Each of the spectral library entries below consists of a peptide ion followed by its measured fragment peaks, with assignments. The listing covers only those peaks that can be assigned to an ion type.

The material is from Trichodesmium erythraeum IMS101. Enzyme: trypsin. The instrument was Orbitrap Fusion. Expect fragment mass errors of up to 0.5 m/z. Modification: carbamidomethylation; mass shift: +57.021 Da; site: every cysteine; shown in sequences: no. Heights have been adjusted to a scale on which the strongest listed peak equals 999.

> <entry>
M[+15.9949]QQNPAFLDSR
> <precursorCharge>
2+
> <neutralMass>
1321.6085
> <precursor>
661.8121
258.99;107 <b2-17>
262.11;555 <y2>
276.11;262 <b2>
404.15;131 <b3>
490.20;192 <y4>
637.31;214 <y5>
805.42;999 <y7>
806.41;452 <y7+i>
919.40;388 <y8>
920.41;195 <y8+i>
1047.49;242 <y9>
//
Certainty: 0.99